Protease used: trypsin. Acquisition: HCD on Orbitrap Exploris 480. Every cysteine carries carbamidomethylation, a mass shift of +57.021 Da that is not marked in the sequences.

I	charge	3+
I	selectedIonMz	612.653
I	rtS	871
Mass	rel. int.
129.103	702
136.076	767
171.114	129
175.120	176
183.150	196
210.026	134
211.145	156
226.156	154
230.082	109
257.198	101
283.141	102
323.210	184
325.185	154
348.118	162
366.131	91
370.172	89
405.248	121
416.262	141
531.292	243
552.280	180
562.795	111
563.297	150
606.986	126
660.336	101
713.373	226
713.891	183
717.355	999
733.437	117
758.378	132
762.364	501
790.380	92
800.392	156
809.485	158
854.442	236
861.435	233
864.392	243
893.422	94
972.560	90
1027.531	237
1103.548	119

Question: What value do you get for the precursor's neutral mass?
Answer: Computed: 1834.937 Da. Method: (m/z − 1.00728) × 3.

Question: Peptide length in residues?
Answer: 15 amino acid residues.

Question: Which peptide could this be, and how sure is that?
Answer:
  KKPLNIDYM(ox)GEDQLR (99%)

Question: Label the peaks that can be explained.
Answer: 175.120 y1; 416.262 y3; 531.292 y4; 660.336 y5; 717.355 y6; 864.392 y7; 790.380 y13(2+); 257.198 b2; 129.103 b2(2+); 809.485 b7; 405.248 b7(2+); 972.560 b8; 800.392 y7-64; 758.378 y13-64(2+); 183.150 internal PL-28; 211.145 internal PL; 226.156 internal KP; 136.076 imm Y

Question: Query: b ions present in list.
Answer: b2, b7 and b8.

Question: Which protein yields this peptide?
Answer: Troponin T, slow skeletal muscle (Tnnt1, O88346), residues 190 to 204.

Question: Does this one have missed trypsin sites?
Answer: Yes; the enzyme missed 1, after K1.